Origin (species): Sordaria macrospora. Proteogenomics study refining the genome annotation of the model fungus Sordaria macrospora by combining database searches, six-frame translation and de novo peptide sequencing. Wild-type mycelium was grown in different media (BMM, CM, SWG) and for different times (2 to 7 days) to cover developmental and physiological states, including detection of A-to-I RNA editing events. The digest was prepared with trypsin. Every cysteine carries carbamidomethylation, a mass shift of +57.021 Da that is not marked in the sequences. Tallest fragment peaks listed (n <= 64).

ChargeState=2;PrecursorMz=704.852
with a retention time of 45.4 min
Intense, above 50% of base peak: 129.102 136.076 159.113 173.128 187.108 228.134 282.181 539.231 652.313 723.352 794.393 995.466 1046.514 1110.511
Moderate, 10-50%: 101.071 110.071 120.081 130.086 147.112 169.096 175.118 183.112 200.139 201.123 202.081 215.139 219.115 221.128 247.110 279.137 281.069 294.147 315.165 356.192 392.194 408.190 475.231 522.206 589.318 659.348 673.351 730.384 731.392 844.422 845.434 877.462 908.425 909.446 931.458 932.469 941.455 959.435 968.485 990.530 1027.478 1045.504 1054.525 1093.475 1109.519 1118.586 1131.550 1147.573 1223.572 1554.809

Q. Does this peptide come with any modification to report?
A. Yes, the peptide carries oxidation on M12.

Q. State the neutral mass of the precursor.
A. From (m/z − 1.00728) × 2 we get 1407.689 Da.

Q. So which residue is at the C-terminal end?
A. Lysine [K].

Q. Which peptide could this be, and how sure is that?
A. VSLNSNAALMNM(ox)K
P(correct): 95%
Close rivals: none close

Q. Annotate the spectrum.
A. y1-H2O (129.102), y1-NH3 (130.086), y1 (147.112), a2 (159.113), b2-H2O (169.096), b2 (187.108), b3-H2O (282.181), y2 (294.147), int SLN (315.165), y3 (408.190), y4-CH4SO (475.231), y4-NH3 (522.206), y4 (539.231), y5 (652.313), y6 (723.352), y7 (794.393), y8 (908.425), y9 (995.466), y10-CH4SO (1045.504), y10 (1109.519)

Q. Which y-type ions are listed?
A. y1, y2, y3, y4, y5, y6, y7, y8, y9 and y10.